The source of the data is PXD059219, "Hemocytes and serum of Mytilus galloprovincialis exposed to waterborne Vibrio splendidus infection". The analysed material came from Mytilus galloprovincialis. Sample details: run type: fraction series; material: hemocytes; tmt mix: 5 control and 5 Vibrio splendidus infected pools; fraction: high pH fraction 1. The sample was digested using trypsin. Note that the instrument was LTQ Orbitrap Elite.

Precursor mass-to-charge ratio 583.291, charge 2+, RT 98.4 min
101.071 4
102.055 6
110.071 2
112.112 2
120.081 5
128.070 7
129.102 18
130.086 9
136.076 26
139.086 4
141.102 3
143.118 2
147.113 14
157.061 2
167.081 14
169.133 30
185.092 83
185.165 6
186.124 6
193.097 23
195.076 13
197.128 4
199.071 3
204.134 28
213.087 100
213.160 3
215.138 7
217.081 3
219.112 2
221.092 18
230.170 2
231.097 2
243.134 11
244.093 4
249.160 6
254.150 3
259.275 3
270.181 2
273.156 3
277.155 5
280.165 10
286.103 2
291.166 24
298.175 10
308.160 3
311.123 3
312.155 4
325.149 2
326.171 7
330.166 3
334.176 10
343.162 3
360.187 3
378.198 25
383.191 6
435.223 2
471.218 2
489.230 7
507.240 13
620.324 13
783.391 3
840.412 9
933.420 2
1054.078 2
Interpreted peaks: immonium E at 102.055, a(1) at 128.070, y(1)-H2O at 129.102, y(1)-NH3 at 130.086, immonium Y at 136.076, y(1) at 147.113, a(2) at 185.092, y(2)-H2O at 186.124, internal GY-CO at 193.097, b(2)-H2O at 195.076, internal ES-H2O at 199.071, y(2) at 204.134, b(2) at 213.087, internal LE-CO at 215.138, internal ES at 217.081, internal GY at 221.092, internal LE at 243.134, internal YL-CO at 249.160, y(3)-H2O at 273.156, internal YL at 277.155, y(3) at 291.166, a(3) at 298.175, b(3)-H2O at 308.160, internal LES-H2O at 312.155, b(3) at 326.171, internal LES at 330.166, internal IGY at 334.176, y(4)-H2O at 360.187, y(4) at 378.198, b(4) at 383.191, y(5)-H2O at 489.230, y(5) at 507.240, y(6) at 620.324, y(7) at 783.391, y(8) at 840.412
Ranked matches:
1. (+26)-EGIGYLESSGK: highly likely, 90%
Modified residues: an acetaldehyde adduct on the N-terminus
Calculated mass: 1164.5663 Da
Backbone bonds with an ion: 9 of 10
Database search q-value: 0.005
Observed mass: 1164.567 Da
Order taken from the database: E1-G2